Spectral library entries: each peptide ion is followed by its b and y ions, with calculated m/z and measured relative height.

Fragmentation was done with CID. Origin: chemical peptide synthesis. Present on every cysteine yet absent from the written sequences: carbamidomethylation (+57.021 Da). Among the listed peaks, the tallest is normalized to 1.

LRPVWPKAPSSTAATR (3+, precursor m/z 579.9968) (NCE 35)
<pre>
> 174.106  0.01 [y3++]
> 175.119  0.03 [y1]
> 184.126  0.01 [b3++]
> 260.148  0.05 [y5++]
> 270.192  0.09 [b2]
> 276.167  0.05 [y2]
> 326.700  0.04 [b5++]
> 347.180  0.03 [y7++]
> 347.204  0.03 [y3]
> 367.245  0.03 [b3]
> 375.227  0.14 [b6++]
> 395.706  0.39 [y8++]
> 418.241  0.11 [y4]
> 431.225  0.15 [y9++]
> 439.274  0.12 [b7++]
> 466.314  0.55 [b4]
> 474.793  0.81 [b8++]
> 495.272  0.08 [y10++]
> 519.289  0.14 [y5]
> 523.319  0.12 [b9++]
> 543.799  0.27 [y11++]
> 606.321  0.15 [y6]
> 610.351  0.04 [b11++]
> 636.838  0.06 [y12++]
> 652.393  0.60 [b5]
> 686.373  0.06 [y13++]
> 693.353  0.18 [y7]
> 696.393  0.08 [b13++]
> 731.912  0.08 [b14++]
> 734.899  0.15 [y14++]
> 749.446  0.09 [b6]
> 782.436  0.05 [b15++]
> 790.405  1.00 [y8]
> 861.442  0.28 [y9]
> 877.541  0.23 [b7]
> 948.578  0.23 [b8]
> 989.537  0.06 [y10]
> 1045.630  0.01 [b9]
> 1086.590  0.02 [y11]
> 1132.663  0.01 [b10]
</pre>

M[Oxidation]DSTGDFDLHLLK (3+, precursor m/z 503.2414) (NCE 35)
<pre>
> 147.113  0.02 [y1]
> 187.144  0.01 [y3++]
> 255.674  0.05 [y4++]
> 260.197  0.07 [y2]
> 263.070  0.13 [b2]
> 312.216  0.36 [y5++]
> 350.102  0.05 [b3]
> 369.729  0.13 [y6++]
> 373.281  0.09 [y3]
> 443.263  0.54 [y7++]
> 451.149  0.03 [b4]
> 508.171  0.01 [b5]
> 510.340  0.11 [y4]
> 529.287  0.65 [y9++]
> 568.222  0.12 [b10++]
> 579.811  0.90 [y10++]
> 623.198  1.00 [b6]
> 623.327  1.00 [y11++]
> 623.424  1.00 [y5]
> 624.764  0.37 [b11++]
> 680.841  0.60 [y12++]
> 681.306  0.60 [b12++]
> 738.451  0.15 [y6]
> 770.266  0.01 [b7]
> 885.293  0.14 [b8]
> 885.519  0.14 [y7]
> 998.377  0.01 [b9]
> 1000.546  0.01 [y8]
> 1057.568  0.01 [y9]
> 1135.436  0.01 [b10]
> 1158.615  0.01 [y10]
> 1245.647  0.01 [y11]
> 1248.520  0.01 [b11]
</pre>

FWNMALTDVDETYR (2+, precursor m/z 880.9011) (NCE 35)
<pre>
> 334.155  0.10 [b2]
> 338.182  0.03 [y2]
> 439.230  0.09 [y3]
> 448.198  0.14 [b3]
> 449.201  0.01 [y7++]
> 499.725  0.01 [y8++]
> 556.267  0.01 [y9++]
> 568.273  0.11 [y4]
> 579.238  0.06 [b4]
> 650.276  0.21 [b5]
> 657.306  0.01 [y11++]
> 683.299  0.34 [y5]
> 714.327  0.03 [y12++]
> 763.360  0.32 [b6]
> 782.368  0.23 [y6]
> 807.367  0.03 [y13++]
> 864.407  0.13 [b7]
> 897.395  0.51 [y7]
> 979.434  0.09 [b8]
> 998.443  1.00 [y8]
> 1078.503  0.15 [b9]
> 1111.527  0.74 [y9]
> 1182.564  0.55 [y10]
> 1193.530  0.08 [b10]
> 1313.604  0.18 [y11]
> 1322.572  0.07 [b11]
> 1423.620  0.04 [b12]
> 1427.647  0.25 [y12]
> 1586.683  0.03 [b13]
</pre>

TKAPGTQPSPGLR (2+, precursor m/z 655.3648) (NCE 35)
<pre>
> 230.150  0.16 [b2]
> 288.203  0.01 [y2]
> 301.187  0.19 [b3]
> 313.685  0.01 [y6++]
> 345.224  0.01 [y3]
> 377.714  0.01 [y7++]
> 398.240  0.01 [b4]
> 428.238  0.01 [y8++]
> 434.730  0.01 [b9++]
> 442.277  0.06 [y4]
> 455.261  0.04 [b5]
> 483.256  0.01 [b10++]
> 505.275  0.59 [y10++]
> 511.767  0.01 [b11++]
> 529.309  0.02 [y5]
> 540.793  0.54 [y11++]
> 556.309  0.03 [b6]
> 568.309  0.01 [b12++]
> 604.841  0.05 [y12++]
> 626.362  0.42 [y6]
> 684.367  0.10 [b7]
> 754.421  0.08 [y7]
> 781.420  0.01 [b8]
> 855.468  0.04 [y8]
> 868.452  0.03 [b9]
> 912.490  0.05 [y9]
> 965.505  0.01 [b10]
> 1009.543  1.00 [y10]
> 1022.527  0.01 [b11]
> 1080.580  0.32 [y11]
> 1135.611  0.02 [b12]
</pre>

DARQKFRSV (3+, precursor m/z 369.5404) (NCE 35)
<pre>
> 118.086  0.01 [y1]
> 172.090  0.01 [b3++]
> 187.071  0.10 [b2]
> 205.118  0.04 [y2]
> 236.119  0.02 [b4++]
> 254.648  0.14 [y4++]
> 300.167  0.07 [b5++]
> 318.695  0.11 [y5++]
> 343.172  0.20 [b3]
> 361.219  0.21 [y3]
> 373.701  0.02 [b6++]
> 382.724  0.01 [y6++]
> 451.751  0.05 [b7++]
> 460.775  0.43 [y7++]
> 471.231  0.19 [b4]
> 495.267  0.11 [b8++]
> 496.293  0.19 [y8++]
> 508.288  1.00 [y4]
> 599.326  0.11 [b5]
> 636.383  0.04 [y5]
> 746.394  0.01 [b6]
</pre>

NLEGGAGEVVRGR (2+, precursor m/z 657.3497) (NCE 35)
<pre>
> 228.134  0.05 [b2]
> 232.140  0.06 [y2]
> 357.177  0.06 [b3]
> 358.214  0.01 [y6++]
> 386.725  0.03 [y7++]
> 388.242  0.02 [y3]
> 414.198  0.01 [b4]
> 422.243  0.03 [y8++]
> 450.754  0.04 [y9++]
> 471.220  0.04 [b5]
> 479.265  1.00 [y10++]
> 487.310  0.08 [y4]
> 541.783  0.02 [b11++]
> 542.257  0.03 [b6]
> 543.786  0.16 [y11++]
> 570.294  0.04 [b12++]
> 586.378  0.17 [y5]
> 599.278  0.08 [b7]
> 600.328  0.12 [y12++]
> 715.421  0.01 [y6]
> 728.321  0.02 [b8]
> 772.442  0.05 [y7]
> 827.389  0.06 [b9]
> 843.480  0.02 [y8]
> 900.501  0.02 [y9]
> 926.458  0.01 [b10]
> 957.522  0.08 [y10]
> 1082.559  0.07 [b11]
> 1086.565  0.03 [y11]
> 1139.580  0.05 [b12]
> 1199.649  0.01 [y12]
</pre>

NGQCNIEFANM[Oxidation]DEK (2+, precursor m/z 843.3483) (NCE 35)
<pre>
> 300.130  0.08 [b3]
> 391.182  0.05 [y3]
> 460.161  0.11 [b4]
> 500.208  0.04 [y8++]
> 538.218  0.14 [y4]
> 574.204  0.10 [b5]
> 652.261  0.55 [y5]
> 687.288  0.12 [b6]
> 693.787  0.13 [y11++]
> 723.298  0.45 [y6]
> 757.816  0.29 [y12++]
> 786.327  0.18 [y13++]
> 816.331  0.19 [b7]
> 870.366  0.94 [y7]
> 963.399  0.09 [b8]
> 999.409  1.00 [y8]
> 1034.436  0.08 [b9]
> 1112.493  0.24 [y9]
> 1148.479  0.03 [b10]
> 1226.536  0.33 [y10]
> 1386.566  0.23 [y11]
> 1410.541  0.12 [b12]
> 1539.584  0.11 [b13]
</pre>